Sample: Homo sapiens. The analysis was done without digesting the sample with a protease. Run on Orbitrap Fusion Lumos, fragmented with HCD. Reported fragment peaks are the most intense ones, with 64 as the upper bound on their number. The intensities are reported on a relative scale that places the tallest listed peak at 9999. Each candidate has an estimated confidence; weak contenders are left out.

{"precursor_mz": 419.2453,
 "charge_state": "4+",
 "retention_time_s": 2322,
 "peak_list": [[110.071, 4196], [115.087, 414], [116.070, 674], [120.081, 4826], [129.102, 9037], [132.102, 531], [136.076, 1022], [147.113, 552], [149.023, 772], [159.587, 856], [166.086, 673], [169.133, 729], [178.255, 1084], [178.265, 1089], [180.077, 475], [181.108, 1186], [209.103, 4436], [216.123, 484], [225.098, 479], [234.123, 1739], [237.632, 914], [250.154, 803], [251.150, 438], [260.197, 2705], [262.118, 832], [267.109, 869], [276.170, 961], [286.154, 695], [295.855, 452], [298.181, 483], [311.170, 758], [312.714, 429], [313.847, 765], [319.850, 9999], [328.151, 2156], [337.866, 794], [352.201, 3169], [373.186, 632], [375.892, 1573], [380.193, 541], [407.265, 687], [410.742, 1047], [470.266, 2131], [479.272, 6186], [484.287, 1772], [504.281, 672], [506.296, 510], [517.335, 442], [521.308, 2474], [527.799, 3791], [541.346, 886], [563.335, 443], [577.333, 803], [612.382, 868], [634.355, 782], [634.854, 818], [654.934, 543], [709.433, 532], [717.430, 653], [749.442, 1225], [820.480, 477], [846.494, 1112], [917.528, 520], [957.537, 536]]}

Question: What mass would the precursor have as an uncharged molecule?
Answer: M = (m/z − 1.00728) × 4 = 1672.952 Da.

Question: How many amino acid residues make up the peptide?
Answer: It has 14 residues.

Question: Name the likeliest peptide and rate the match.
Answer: HAHKLRVDPVNFKL [99%]

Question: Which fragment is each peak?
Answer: 110.071: immonium H, 120.081: immonium F, 132.102: y1, 181.108: a2, 209.103: b2, 234.123: int(NF-CO), 237.632: b4++, 260.197: y2, 262.118: int(NF), 276.170: int(FK), 311.170: int(PVN), 319.850: b8+++, 328.151: b3-H2O, 352.201: b9+++, 407.265: y3, 470.266: b8-H2O++, 479.272: b8++, 484.287: int(LRVD), 504.281: y4-NH3, 521.308: y4, 527.799: b9++, 577.333: b10++, 634.355: b11++, 634.854: b11++ iso1, 717.430: y6, 957.537: b8